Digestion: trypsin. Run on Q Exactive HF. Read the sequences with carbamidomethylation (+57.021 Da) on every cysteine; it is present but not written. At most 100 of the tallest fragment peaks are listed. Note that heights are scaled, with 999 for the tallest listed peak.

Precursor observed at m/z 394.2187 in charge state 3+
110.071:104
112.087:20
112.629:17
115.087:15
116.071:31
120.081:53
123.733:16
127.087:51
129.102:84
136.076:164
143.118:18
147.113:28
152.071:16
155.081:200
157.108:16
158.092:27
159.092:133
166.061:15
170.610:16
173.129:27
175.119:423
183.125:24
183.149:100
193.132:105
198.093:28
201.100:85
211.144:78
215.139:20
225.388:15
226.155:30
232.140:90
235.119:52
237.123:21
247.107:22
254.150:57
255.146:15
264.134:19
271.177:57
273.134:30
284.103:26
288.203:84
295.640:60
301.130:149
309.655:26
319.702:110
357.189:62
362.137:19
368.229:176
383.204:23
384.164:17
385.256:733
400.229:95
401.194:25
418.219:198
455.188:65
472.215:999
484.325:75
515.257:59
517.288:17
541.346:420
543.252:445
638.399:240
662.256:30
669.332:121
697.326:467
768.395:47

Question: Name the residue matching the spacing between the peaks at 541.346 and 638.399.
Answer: For a gap of 97.053, the match is proline (P), with residue mass 97.053.

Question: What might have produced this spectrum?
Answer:
1) RAEDAPGVPLR	0.99

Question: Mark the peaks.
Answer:
immonium R-NH3	112.09
int. PG-CO	127.09
int. PG	155.08
y1-H2O	157.11
y1-NH3	158.09
y1	175.12
int. PL-CO	183.15
y3 2+	193.13
int. PL	211.14
int. PGV	254.15
y5 2+	271.18
y2	288.20
y6 2+	319.70
b3	357.19
y3-NH3	368.23
y3	385.26
b4-NH3	455.19
b4	472.22
y4	484.33
a5	515.26
y5	541.35
b5	543.25
y6	638.40
a7	669.33
b7	697.33

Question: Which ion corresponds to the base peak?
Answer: What appears at m/z 472.215 is b4, namely the first 4 residues (RAED), charge 1+.

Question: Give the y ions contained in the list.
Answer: y1, y2, y3, y4, y5 and y6.